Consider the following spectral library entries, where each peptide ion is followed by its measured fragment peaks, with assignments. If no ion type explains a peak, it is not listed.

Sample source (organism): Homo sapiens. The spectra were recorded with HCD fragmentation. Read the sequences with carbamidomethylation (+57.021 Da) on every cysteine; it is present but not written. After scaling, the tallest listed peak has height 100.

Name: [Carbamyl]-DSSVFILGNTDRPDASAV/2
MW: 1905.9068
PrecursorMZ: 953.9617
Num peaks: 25
120.080 10 F immonium
159.040 8 b1
159.076 13 AS internal
189.123 10 y2
247.144 8 VF internal
276.156 8 y3
284.124 12 PDA internal
315.093 72 b3-18
333.104 24 b3
404.177 8 a4
414.161 100 b4-18
432.172 65 b4
559.271 13 y6
579.240 39 b5
692.334 9 b6
715.374 17 y7
830.408 13 y8
931.456 9 y9
1045.492 9 y10
1085.494 9 y11-17
1102.510 76 y11
1215.594 42 y12
1328.696 15 y13
1348.667 9 b12
1475.745 28 y14
Match confidence: almost certain

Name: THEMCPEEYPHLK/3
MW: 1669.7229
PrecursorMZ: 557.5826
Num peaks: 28
129.102 35 y1-18
130.086 19 y1-17
133.043 39 C(cam) immonium
136.076 64 Y immonium
147.113 30 y1
199.108 24 PE-28 internal
207.124 10 PH-28 internal
227.102 46 PE internal
235.119 50 PH internal
239.114 66 b2
251.150 20 HL internal
260.197 23 y2
338.134 12 PEE-18 internal
356.145 14 PEE internal
368.156 70 b3
397.254 27 y3
494.309 100 y4
497.756 13 y8-18^2+
499.197 45 b4
506.762 17 y8^2+
657.371 31 y5
659.227 96 b5
768.407 19 y6-18
786.415 49 y6
885.329 10 b7
897.452 17 y7-18
915.456 22 y7
1012.502 23 y8
Match confidence: almost certain

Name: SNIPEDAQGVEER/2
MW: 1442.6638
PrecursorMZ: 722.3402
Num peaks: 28
158.092 3 y1-17
174.088 6 a2
175.119 25 y1
185.056 10 b2-17
199.108 11 PE-28 internal
202.083 93 b2
217.082 3 ED-28 internal
227.103 13 PE internal
245.077 3 ED internal
287.171 4 a3
304.162 11 y2
315.167 8 b3
342.130 14 PED internal
413.168 6 PEDA internal
433.204 6 y3
541.224 5 PEDAQ internal
556.257 3 y10-18^2+
565.260 23 y10^2+
589.295 19 y5
700.328 4 y6-17
717.353 10 y6
788.391 35 y7
886.391 4 y8-17
903.417 29 y8
1032.460 20 y9
1111.504 3 y10-18
1112.490 3 y10-17
1129.514 100 y10
Match confidence: almost certain

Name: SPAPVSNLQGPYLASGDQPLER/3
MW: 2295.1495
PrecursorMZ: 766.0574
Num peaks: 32
127.087 3 GP-28 internal
136.076 24 Y immonium
155.082 12 GP internal
157.098 5 a2
175.120 15 y1
185.092 12 b2
233.129 24 PY-28 internal
256.129 11 b3
261.123 8 PY internal
318.147 15 GPY internal
365.220 3 PAPV internal
445.244 4 PYLA internal
452.250 14 b5
497.274 4 y4-17
514.301 42 y4
625.331 4 y5-17
642.357 44 y5
653.327 10 b7
749.386 4 b8-17
757.383 14 y6
814.407 51 y7
877.447 11 b9-17
894.467 25 b9
901.440 100 y8
934.465 10 b10-17
951.495 46 b10
954.468 12 y9-18
972.476 82 y9
1085.556 19 y10
1194.590 5 b12-17
1211.605 28 b12
1402.691 5 y13
Match confidence: almost certain